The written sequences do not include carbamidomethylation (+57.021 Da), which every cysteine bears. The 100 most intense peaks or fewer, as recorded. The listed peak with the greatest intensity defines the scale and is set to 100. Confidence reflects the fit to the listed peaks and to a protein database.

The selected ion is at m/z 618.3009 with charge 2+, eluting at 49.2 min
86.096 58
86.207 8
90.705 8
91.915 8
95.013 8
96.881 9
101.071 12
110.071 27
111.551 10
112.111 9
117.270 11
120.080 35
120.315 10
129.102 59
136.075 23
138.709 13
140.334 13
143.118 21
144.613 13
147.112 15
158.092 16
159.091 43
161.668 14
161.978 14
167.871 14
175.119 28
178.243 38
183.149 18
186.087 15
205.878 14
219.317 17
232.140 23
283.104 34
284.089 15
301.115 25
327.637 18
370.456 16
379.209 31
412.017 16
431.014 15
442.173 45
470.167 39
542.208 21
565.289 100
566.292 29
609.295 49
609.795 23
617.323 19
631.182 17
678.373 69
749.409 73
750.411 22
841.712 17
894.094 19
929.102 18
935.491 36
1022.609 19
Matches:
1. QGDWAIWFGR: 0.99
Formula: C59H78N16O14; Mass error: -0.9 ppm; Explained intensity: 55%; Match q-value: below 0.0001; Observed mass: 1234.587 Da
Explained peaks: 86.096 L/I immonium, 101.071 a1, 120.080 F immonium, 158.092 a2, 159.091 W immonium, 175.119 y1, 186.087 b2, 232.140 y2, 283.104 b3-H2O, 284.089 b3-NH3, 301.115 b3, 379.209 y3, 470.167 b4-NH3, 565.289 y4, 566.292 y4 isotope, 609.295 precursor-H2O++, 609.795 precursor-H2O++ isotope, 678.373 y5, 749.409 y6, 750.411 y6 isotope, 935.491 y7

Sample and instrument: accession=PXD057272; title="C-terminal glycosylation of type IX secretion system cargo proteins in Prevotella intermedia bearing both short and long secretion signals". The material is from Prevotella intermedia ATCC 25611 = DSM 20706. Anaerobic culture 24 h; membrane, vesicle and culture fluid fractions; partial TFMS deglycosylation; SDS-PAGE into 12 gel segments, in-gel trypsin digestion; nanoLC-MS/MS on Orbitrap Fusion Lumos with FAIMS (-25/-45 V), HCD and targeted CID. Sample conditions: strain: ATCC 25611; medium: brain-heart infusion and tryptic soy broth with hemin, vitamin K and cysteine; time: 24 h growth. Proteins were cut into peptides with trypsin. Mass spectrometer: Orbitrap Fusion Lumos.